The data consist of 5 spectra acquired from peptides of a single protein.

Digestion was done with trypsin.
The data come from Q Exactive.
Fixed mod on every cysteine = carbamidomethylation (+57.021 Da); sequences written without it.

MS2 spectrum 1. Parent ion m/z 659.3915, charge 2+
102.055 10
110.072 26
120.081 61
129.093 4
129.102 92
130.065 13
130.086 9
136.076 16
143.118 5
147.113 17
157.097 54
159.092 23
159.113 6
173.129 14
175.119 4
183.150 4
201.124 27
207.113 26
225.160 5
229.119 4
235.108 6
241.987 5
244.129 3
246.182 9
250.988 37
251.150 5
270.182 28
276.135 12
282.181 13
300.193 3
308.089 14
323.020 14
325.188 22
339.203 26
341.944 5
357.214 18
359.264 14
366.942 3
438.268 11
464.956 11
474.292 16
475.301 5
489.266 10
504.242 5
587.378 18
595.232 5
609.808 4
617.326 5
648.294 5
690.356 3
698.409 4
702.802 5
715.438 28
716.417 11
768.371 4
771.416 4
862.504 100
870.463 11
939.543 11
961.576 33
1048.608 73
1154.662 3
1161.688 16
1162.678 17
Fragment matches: 147.113 = y1 +K, 246.182 = y2 +V, 359.264 = y3 +L, 474.292 = y4 +D, 587.378 = y5 +L, 715.438 = y6 +Q, 862.504 = y7 +F, 961.576 = y8 +V, 1048.608 = y9 +S, 1161.688 = y10 +L, 157.097 = b2 +GV, 270.182 = b3 +L, 357.214 = b4 +S, 130.086 = y1-NH3, 698.409 = y6-NH3, 339.203 = b4-H2O, 438.268 = b5-H2O, 129.102 = a2, 173.129 = internal LS-CO, 201.124 = internal LS, 229.119 = internal LD, 276.135 = internal FQ, 282.181 = internal VLS-H2O, 300.193 = internal VLS, 120.081 = Imm-F
ID: GVLSVFQLDLVK, probability 0.99

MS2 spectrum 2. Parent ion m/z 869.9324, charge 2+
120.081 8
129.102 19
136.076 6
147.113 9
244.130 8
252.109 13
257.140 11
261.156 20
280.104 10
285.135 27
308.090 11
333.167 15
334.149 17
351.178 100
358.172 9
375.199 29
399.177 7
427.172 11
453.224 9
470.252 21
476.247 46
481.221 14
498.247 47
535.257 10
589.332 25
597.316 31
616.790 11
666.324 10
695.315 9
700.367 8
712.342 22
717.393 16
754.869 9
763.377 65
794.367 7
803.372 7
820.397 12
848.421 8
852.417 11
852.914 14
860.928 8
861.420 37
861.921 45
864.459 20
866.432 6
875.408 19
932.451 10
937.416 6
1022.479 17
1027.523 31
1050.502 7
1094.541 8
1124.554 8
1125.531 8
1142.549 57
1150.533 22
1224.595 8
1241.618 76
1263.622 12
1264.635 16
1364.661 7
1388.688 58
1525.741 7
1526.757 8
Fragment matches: 147.113 = y1 +K, 261.156 = y2 +N, 375.199 = y3 +N, 476.247 = y4 +T, 589.332 = y5 +L, 717.393 = y6 +Q, 864.459 = y7 +F, 1027.523 = y8 +Y, 1142.549 = y9 +D, 1241.618 = y10 +V, 1388.688 = y11 +F, 1525.741 = y12 +H, 763.377 = y12 2+, 820.397 = y13 2+ +N, 351.178 = b3 +VNH, 498.247 = b4 +F, 597.316 = b5 +V, 712.342 = b6 +D, 875.408 = b7 +Y, 1022.479 = b8 +F, 1150.533 = b9 +Q, 1263.622 = b10 +L, 1364.661 = b11 +T, 129.102 = y1-H2O, 244.130 = y2-NH3, 358.172 = y3-NH3, 700.367 = y6-NH3, 1125.531 = y9-NH3, 1224.595 = y10-NH3, 754.869 = y12-NH3 2+, 333.167 = b3-H2O, 334.149 = b3-NH3, 481.221 = b4-NH3, 695.315 = b6-NH3, 470.252 = a4, 860.928 = precursor-H2O 2+, 861.420 = precursor-NH3 2+, 252.109 = internal NH, 257.140 = internal HF-CO, 285.135 = internal HF, 399.177 = internal NHF, 120.081 = Imm-F, 136.076 = Imm-Y, 861.921 = precursor-NH3 2+ isotope, 1264.635 = b10 isotope, 1526.757 = y12 isotope
ID: VNHFVDYFQLTNNK, probability 0.99

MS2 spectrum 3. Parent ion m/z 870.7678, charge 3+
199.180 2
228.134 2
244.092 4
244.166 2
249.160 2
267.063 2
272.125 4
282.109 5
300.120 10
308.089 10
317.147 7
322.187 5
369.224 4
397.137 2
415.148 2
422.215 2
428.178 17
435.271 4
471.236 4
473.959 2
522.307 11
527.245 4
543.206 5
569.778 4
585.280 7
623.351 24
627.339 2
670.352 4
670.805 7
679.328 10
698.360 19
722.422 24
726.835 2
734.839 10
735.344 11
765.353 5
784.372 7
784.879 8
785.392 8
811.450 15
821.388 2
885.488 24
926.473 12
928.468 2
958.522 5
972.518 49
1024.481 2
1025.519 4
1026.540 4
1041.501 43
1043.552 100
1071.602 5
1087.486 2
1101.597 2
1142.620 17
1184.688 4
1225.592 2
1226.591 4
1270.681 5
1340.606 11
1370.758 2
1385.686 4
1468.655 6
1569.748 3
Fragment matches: 322.187 = y2 +FR, 435.271 = y3 +L, 522.307 = y4 +S, 623.351 = y5 +T, 722.422 = y6 +V, 885.488 = y7 +Y, 972.518 = y8 +S, 1043.552 = y9 +A, 1142.620 = y10 +V, 1270.681 = y11 +Q, 1385.686 = y12 +D, 785.392 = y14 2+ +PS, 471.236 = b4, 585.280 = b5 +N, 698.360 = b6 +I, 811.450 = b7 +I, 926.473 = b8 +D, 1041.501 = b9 +D, 569.778 = b10 2+ +P, 1225.592 = b11 +S, 1340.606 = b12 +D, 670.805 = b12 2+, 1468.655 = b13 +Q, 734.839 = b13 2+, 784.372 = b14 2+ +V, 1026.540 = y9-NH3, 627.339 = y11-NH3 2+, 1024.481 = b9-NH3, 249.160 = a2, 228.134 = internal NI, 244.092 = internal DQ, 282.109 = internal DPS-H2O, 300.120 = internal DPS, 415.148 = internal DDPS, 422.215 = internal IGHN, 428.178 = internal PSDQ, 527.245 = internal PSDQV, 735.344 = b13 2+ isotope, 784.879 = b14 2+ isotope
ID: YIGHNIIDDPSDQVASYVTSLFR, probability 0.99

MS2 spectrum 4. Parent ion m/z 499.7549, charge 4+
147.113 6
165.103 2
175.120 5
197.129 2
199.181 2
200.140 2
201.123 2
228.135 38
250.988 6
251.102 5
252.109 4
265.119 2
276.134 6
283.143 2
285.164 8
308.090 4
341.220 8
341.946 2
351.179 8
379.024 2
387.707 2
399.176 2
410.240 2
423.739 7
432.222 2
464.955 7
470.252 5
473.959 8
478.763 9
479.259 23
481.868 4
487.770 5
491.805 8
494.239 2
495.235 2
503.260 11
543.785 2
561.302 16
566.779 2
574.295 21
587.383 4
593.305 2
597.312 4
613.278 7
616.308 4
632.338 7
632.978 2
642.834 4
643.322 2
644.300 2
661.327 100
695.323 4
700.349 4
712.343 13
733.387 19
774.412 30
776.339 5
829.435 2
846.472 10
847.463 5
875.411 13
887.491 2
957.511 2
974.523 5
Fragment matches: 147.113 = y1 +K, 632.338 = y5, 733.387 = y6 +T, 846.472 = y7 +L, 423.739 = y7 2+, 974.523 = y8 +Q, 487.770 = y8 2+, 561.302 = y9 2+ +F, 642.834 = y10 2+ +Y, 700.349 = y11 2+ +D, 632.978 = y15 3+, 351.179 = b3 +VNH, 597.312 = b5 +FV, 712.343 = b6 +D, 875.411 = b7 +Y, 829.435 = y7-NH3, 957.511 = y8-NH3, 478.763 = y8-H2O 2+, 479.259 = y8-NH3 2+, 695.323 = b6-NH3, 399.176 = internal NHF
ID: VNHFVDYFQLTNNKEK, probability 0.99

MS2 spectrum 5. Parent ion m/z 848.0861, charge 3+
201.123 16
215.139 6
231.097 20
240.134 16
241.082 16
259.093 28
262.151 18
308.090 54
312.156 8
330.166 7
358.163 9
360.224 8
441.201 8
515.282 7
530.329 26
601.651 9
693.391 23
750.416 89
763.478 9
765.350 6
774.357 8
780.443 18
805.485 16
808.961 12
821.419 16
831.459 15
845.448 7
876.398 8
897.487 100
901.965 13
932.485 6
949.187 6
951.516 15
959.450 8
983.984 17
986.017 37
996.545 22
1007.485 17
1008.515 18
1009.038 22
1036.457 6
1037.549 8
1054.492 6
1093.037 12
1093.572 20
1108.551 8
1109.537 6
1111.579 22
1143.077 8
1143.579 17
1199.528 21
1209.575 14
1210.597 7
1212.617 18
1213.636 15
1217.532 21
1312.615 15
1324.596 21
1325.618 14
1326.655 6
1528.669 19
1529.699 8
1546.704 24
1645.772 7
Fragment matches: 360.224 = y3 +NVK, 530.329 = y5 +GL, 693.391 = y6 +Y, 750.416 = y7 +G, 897.487 = y8 +F, 996.545 = y9 +V, 1111.579 = y10 +D, 1212.617 = y11 +T, 1093.037 = y19 2+, 259.093 = b2 +EE, 358.163 = b3 +V, 1217.532 = b10, 1546.704 = b13 +LTD, 1645.772 = b14 +V, 1093.572 = y10-H2O, 241.082 = b2-H2O, 441.201 = b4-H2O, 1036.457 = b9-H2O, 1199.528 = b10-H2O, 1312.615 = b11-H2O, 1528.669 = b13-H2O, 231.097 = a2, 330.166 = a3, 201.123 = internal VT, 215.139 = internal LT
ID: EEVTEIDHTYLTDVFGYGLNVK, probability 0.99

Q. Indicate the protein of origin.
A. Hemelipoglycoprotein, putative (IscW_ISCW021709, B7Q406, Ixodes scapularis).